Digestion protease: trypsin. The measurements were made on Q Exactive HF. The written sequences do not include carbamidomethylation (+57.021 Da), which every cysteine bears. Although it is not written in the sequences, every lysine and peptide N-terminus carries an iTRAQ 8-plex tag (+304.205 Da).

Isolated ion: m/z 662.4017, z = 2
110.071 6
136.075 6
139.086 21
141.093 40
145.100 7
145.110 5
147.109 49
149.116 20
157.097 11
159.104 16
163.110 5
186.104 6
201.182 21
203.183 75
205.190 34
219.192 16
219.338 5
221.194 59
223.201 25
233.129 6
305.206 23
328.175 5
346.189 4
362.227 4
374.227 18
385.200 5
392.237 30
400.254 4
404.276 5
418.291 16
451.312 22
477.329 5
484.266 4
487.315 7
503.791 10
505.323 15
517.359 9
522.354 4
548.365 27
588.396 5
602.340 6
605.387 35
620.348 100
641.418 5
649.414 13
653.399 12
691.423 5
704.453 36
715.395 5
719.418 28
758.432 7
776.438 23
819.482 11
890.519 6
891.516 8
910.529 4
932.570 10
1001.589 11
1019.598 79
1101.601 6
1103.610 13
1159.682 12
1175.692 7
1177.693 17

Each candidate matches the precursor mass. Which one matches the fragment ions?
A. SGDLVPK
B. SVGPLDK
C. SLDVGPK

Answer: C
How many b and y ions does each candidate match? 5 for A, 3 for B and 11 for C.

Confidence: confident, 99%
Explained peaks:
b1: 392.237
y1: 451.312
a2: 477.329
b2-H2O: 487.315
b2: 505.323
y2: 548.365
b3-H2O: 602.340
y3: 605.387
b3: 620.348
prec-H2O 2+: 653.399
a4: 691.423
y4: 704.453
b4: 719.418
b5-H2O: 758.432
b5: 776.438
y5: 819.482
y6: 932.570